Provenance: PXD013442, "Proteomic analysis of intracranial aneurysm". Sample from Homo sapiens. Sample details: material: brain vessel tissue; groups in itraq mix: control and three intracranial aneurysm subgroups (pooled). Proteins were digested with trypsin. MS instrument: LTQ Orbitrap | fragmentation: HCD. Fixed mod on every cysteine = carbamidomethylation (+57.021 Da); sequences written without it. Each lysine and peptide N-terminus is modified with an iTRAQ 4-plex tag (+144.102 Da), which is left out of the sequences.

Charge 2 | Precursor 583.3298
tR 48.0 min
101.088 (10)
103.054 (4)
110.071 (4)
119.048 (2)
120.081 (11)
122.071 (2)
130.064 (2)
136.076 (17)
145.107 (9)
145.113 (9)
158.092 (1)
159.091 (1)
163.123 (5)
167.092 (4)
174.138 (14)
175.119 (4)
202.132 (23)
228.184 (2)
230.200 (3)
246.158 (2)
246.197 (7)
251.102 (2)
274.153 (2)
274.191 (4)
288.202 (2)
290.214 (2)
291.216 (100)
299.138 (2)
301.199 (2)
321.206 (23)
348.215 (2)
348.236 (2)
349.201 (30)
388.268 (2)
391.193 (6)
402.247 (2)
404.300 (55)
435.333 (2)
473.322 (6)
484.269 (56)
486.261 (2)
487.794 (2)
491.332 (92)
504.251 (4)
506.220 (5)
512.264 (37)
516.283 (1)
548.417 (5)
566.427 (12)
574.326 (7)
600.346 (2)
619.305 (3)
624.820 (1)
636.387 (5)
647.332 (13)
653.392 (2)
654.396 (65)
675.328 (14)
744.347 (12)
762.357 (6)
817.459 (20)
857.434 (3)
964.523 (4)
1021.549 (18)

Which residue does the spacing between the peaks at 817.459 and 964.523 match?
The observed gap, 147.064, agrees with the residue mass of phenylalanine (F), 147.068.

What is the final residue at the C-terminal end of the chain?
Residue: lysine (K).

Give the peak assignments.
y(1)+ +K = 291.216, y(2)+ +L = 404.300, y(3)+ +S = 491.332, y(4)+ +Y = 654.396, y(5)+ +Y = 817.459, y(6)+ +F = 964.523, b(1)+ +G = 202.132, b(2)+ +F = 349.201, b(3)+ +Y = 512.264, b(4)+ +Y = 675.328, b(5)+ +S = 762.357, y(1)-NH3+ = 274.191, y(3)-H2O+ = 473.322, y(4)-H2O+ = 636.387, b(5)-H2O+ = 744.347, b(6)-H2O+ = 857.434, a(1)+ = 174.138, a(2)+ = 321.206, a(3)+ = 484.269, a(4)+ = 647.332, parent-H2O++ = 574.326, internal YS = 251.102, imm F = 120.081, imm Y = 136.076

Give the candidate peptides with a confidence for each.
GFYYSLK
Chance of being right: 99%
Runners-up: none close

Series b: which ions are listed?
b1, b2, b3, b4 and b5.

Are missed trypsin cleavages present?
Zero missed sites.